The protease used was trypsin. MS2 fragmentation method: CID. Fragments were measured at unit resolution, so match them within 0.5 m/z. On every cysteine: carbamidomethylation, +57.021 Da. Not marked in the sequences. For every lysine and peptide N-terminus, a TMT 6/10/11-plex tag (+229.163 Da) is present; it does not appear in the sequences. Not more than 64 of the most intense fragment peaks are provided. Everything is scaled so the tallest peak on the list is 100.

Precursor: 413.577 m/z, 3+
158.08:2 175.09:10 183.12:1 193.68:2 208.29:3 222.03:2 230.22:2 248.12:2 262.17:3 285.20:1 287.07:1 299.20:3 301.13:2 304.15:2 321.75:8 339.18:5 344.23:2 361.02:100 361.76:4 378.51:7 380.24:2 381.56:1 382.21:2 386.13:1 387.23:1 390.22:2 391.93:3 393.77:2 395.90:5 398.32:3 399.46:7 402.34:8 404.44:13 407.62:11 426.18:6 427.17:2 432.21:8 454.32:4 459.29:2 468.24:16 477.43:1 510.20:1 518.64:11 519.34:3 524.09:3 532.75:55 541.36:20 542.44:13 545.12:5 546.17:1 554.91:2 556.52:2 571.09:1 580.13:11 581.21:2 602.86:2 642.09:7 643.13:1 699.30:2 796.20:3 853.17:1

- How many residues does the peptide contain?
  A total of 9 residues.

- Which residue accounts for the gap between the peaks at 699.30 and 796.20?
  The gap comes to 96.90. The residue that fits is proline (P), residue mass 97.05.

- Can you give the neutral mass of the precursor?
  (m/z − 1.00728) × 3 = 1237.709 Da.

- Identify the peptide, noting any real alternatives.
  RGPGPLQER (99%)

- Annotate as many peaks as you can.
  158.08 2 y1-NH3
175.09 10 y1
183.12 1 unknown
193.68 2 unknown
208.29 3 unknown
222.03 2 b2++
230.22 2 unknown
248.12 2 unknown
262.17 3 unknown
285.20 1 unknown
287.07 1 unknown
299.20 3 b4++
301.13 2 unknown
304.15 2 unknown
321.75 8 y5++
339.18 5 unknown
344.23 2 unknown
361.02 100 unknown
361.76 4 unknown
378.51 7 unknown
380.24 2 unknown
381.56 1 unknown
382.21 2 unknown
386.13 1 unknown
387.23 1 unknown
390.22 2 unknown
391.93 3 unknown
393.77 2 unknown
395.90 5 unknown
398.32 3 unknown
399.46 7 unknown
402.34 8 unknown
404.44 13 b6++
407.62 11 prec-H2O+++
426.18 6 b2-NH3
427.17 2 b2-NH3 iso1
432.21 8 y3
454.32 4 unknown
459.29 2 unknown
468.24 16 b7++
477.43 1 unknown
510.20 1 unknown
518.64 11 unknown
519.34 3 unknown
524.09 3 unknown
532.75 55 b8++
541.36 20 unknown
542.44 13 unknown
545.12 5 y4
546.17 1 y4 iso1
554.91 2 unknown
556.52 2 unknown
571.09 1 unknown
580.13 11 unknown
581.21 2 unknown
602.86 2 unknown
642.09 7 y5
643.13 1 y5 iso1
699.30 2 y6
796.20 3 y7
853.17 1 unknown